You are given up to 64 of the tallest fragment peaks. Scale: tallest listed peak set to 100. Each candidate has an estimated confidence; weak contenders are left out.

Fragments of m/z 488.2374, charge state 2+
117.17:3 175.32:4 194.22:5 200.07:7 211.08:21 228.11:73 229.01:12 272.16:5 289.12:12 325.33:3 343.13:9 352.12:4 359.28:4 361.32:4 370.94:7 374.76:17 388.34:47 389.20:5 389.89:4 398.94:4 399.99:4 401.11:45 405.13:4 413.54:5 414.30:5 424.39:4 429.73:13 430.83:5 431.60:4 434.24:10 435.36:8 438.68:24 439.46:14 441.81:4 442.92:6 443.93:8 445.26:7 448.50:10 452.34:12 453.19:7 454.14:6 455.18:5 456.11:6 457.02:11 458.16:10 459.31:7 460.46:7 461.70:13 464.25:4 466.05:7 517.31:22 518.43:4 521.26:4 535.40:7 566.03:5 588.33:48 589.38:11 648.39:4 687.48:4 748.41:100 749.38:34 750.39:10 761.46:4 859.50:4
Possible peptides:
1. VQC[+57.0215]AEVNR (confidence 0.99)
Modifications: carbamidomethylation on C3
Chemical formula: C38H66N14O14S
Backbone bonds with an ion: 6 of 7
Protein: Golgin subfamily A member 3 (GOLGA3, Q08378)
Protein's organism: Homo sapiens
Order not fixed by the main ion series: E5-V6
Identified fragments:
117.17 3 ?
175.32 4 y1
194.22 5 ?
200.07 7 a2
211.08 21 b2-NH3
228.11 73 b2
229.01 12 ?
272.16 5 y2-NH3
289.12 12 y2
325.33 3 ?
343.13 9 ?
352.12 4 ?
359.28 4 ?
361.32 4 ?
370.94 7 ?
374.76 17 y6++
388.34 47 y3 or b3
389.20 5 ?
389.89 4 ?
398.94 4 ?
399.99 4 ?
401.11 45 ?
405.13 4 ?
413.54 5 ?
414.30 5 ?
424.39 4 ?
429.73 13 y7-H2O++
430.83 5 ?
431.60 4 ?
434.24 10 ?
435.36 8 ?
438.68 24 y7++
439.46 14 ?
441.81 4 ?
442.92 6 ?
443.93 8 ?
445.26 7 ?
448.50 10 ?
452.34 12 ?
453.19 7 ?
454.14 6 ?
455.18 5 ?
456.11 6 ?
457.02 11 ?
458.16 10 ?
459.31 7 ?
460.46 7 ?
461.70 13 ?
464.25 4 ?
466.05 7 ?
517.31 22 y4
518.43 4 y4 isotope
521.26 4 ?
535.40 7 ?
566.03 5 ?
588.33 48 y5
589.38 11 y5 isotope
648.39 4 ?
687.48 4 b6
748.41 100 y6
749.38 34 y6 isotope
750.39 10 ?
761.46 4 ?
859.50 4 y7-NH3

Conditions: Derived from Homo sapiens. Conditions of this sample: strain: 38HK (HPV38 E6/E7-transformed keratinocytes); material: nuclear protein extract; extract: tandem affinity purification (IgG then calmodulin). The peptides result from digestion with trypsin. Note that the data were acquired on LTQ Orbitrap Elite with CID fragmentation. Fragment tolerance: 0.5 m/z.